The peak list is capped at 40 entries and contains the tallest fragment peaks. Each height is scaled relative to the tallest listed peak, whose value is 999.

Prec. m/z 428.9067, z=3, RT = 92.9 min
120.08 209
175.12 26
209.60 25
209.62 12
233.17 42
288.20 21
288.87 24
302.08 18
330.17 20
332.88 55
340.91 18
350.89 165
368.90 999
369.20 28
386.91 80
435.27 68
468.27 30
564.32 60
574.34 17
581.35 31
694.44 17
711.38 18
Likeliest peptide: LKGGAFFEFLR
Conf.: 0.99
Modified residues: none
Calculated mass: 1283.7026 Da
Error: -3.4 ppm
Explained intensity: 21%
Matched peaks:
- 120.08: F immonium
- 175.12: y1
- 288.20: y2
- 435.27: y3
- 564.32: y4
- 574.34: b6
- 711.38: y5

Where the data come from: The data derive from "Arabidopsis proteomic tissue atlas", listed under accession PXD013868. The biological source of the sample is Arabidopsis thaliana. Sample details: strain: Columbia-0; genotype: wild type. Proteolysis: trypsin. Data were collected with HCD fragmentation on Q Exactive HF.